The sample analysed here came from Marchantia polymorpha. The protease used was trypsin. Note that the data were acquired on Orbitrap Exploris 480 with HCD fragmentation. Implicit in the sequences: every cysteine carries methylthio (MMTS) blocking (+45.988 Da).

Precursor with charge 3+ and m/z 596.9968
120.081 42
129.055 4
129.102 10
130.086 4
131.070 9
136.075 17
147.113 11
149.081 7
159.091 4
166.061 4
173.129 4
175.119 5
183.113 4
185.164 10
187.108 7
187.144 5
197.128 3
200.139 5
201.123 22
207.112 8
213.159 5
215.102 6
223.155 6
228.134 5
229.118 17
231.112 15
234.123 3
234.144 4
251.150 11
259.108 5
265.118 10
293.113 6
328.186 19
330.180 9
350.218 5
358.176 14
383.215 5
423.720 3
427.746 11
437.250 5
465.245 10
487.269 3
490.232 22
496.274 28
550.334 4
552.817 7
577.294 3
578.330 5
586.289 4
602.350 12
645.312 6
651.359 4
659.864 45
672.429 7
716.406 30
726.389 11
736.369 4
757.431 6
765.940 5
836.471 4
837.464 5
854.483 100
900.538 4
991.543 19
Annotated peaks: 147.113 (y1); 234.144 (y2); 757.431 (y7); 854.483 (y8); 427.746 (y8²⁺); 991.543 (y9); 496.274 (y9²⁺); 552.817 (y10²⁺); 602.350 (y11²⁺); 659.864 (y12²⁺); 716.406 (y13²⁺); 765.940 (y14²⁺); 259.108 (b2); 358.176 (b3); 586.289 (b5); 129.102 (y1-H2O); 130.086 (y1-NH3); 836.471 (y8-H2O); 837.464 (y8-NH3); 487.269 (y9-H2O²⁺); 231.112 (a2); 330.180 (a3); 185.164 (int. VI-CO); 187.108 (int. VS); 201.123 (int. ID-CO); 213.159 (int. VI); 215.102 (int. DV); 223.155 (int. LH-CO); 229.118 (int. ID); 251.150 (int. LH); 328.186 (int. VID); 350.218 (int. VLH); 465.245 (int. DVLH); 120.081 (imm F)
Proposed sequence: (-17.03)-QFVIDVLHPGRPNVSK
Estimated confidence: 99%
Modifications: cyclisation to pyroglutamate on the N-terminus; Theoretical neutral mass: 1787.9683 Da; Share of listed intensity explained: 73%; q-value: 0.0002; Observed mass: 1787.969 Da